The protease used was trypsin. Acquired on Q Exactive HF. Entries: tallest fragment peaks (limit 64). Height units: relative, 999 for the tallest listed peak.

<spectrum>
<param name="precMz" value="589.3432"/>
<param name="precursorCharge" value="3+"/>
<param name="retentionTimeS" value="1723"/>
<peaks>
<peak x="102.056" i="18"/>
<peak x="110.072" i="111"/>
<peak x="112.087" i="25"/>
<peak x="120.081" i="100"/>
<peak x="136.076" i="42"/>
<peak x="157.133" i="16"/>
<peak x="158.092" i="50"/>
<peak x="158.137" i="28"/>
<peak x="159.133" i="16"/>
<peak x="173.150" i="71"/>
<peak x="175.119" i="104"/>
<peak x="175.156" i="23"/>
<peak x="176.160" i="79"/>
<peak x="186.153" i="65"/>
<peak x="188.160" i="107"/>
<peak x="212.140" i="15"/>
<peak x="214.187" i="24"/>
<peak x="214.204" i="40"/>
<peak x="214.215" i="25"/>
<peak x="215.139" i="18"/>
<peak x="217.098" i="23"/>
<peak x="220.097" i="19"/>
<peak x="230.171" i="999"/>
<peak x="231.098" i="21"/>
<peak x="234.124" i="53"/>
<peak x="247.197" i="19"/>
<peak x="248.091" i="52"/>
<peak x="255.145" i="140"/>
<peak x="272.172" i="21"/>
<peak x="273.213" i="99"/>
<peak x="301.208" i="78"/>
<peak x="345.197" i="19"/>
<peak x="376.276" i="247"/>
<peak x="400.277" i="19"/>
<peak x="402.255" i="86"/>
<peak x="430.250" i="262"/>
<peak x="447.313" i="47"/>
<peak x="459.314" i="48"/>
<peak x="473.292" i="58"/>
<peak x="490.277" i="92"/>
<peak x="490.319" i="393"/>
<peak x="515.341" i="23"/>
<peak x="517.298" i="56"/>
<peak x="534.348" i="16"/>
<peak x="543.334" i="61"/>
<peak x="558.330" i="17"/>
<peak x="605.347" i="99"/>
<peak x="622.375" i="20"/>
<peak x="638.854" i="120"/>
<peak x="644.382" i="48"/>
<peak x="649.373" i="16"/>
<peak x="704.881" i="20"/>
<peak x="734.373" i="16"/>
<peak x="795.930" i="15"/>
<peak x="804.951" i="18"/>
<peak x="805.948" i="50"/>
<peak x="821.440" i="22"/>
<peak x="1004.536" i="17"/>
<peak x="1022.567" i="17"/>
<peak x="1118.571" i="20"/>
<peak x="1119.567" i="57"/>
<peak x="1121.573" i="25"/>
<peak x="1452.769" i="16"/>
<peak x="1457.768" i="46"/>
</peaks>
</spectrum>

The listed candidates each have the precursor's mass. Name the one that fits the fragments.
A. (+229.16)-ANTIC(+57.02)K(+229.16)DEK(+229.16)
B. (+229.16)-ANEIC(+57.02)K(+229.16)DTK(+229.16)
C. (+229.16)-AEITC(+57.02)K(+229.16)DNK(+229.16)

Final answer: C, (+229.16)-AEITC(+57.02)K(+229.16)DNK(+229.16).

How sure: firm, 99%
Identified fragments: 102.056: imm E; 230.171: whole tag; 273.213: a1; 301.208: b1; 376.276: y1; 402.255: a2; 430.250: b2; 473.292: y2-NH3; 490.319: y2; 515.341: a3; 543.334: b3; 605.347: y3; 638.854: b7++; 644.382: b4; 734.373: int(TC(+57.02)K(+229.16)D)